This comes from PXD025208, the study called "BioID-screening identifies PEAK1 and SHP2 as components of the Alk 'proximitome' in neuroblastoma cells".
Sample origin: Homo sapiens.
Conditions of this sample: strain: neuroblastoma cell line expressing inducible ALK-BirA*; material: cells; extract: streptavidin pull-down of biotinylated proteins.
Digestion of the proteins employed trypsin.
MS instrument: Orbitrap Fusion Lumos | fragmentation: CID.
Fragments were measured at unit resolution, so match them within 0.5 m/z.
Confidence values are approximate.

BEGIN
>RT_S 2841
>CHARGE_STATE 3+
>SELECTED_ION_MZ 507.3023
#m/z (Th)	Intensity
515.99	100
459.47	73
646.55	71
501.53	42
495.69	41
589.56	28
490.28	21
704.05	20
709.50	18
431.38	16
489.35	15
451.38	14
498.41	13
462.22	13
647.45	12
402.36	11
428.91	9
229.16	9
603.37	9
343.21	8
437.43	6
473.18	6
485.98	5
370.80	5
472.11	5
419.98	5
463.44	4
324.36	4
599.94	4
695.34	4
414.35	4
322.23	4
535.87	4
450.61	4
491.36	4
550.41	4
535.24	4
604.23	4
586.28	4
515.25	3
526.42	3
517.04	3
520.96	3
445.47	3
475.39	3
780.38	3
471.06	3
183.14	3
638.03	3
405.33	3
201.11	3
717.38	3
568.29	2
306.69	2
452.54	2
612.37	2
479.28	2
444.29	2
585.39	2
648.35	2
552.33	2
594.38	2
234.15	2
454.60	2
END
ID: LDNFINRPVK(+304.21)
Conf.: 0.99
Runners-up: n/a
Chemical formula: C63[13C]7H115N17[15N]2O18; Error: +0.5 ppm; Intensity explained: 68%; Neutral mass: 1518.885 Da
Assigned peaks:
* 229.16 = b_2
* 343.21 = b_3
* 402.36 = y_4++
* 431.38 = y_8+++
* 451.38 = y_1
* 452.54 = y_1 M+1
* 459.47 = y_5++
* 462.22 = a_4
* 490.28 = b_4
* 491.36 = b_4 M+1
* 501.53 = precursor-H2O+++
* 515.99 = y_6++
* 550.41 = y_2
* 585.39 = b_5-H2O
* 589.56 = y_7++
* 603.37 = b_5
* 604.23 = b_5 M+1
* 646.55 = y_8++
* 647.45 = y_3
* 648.35 = y_3 M+1
* 704.05 = y_9++
* 717.38 = b_6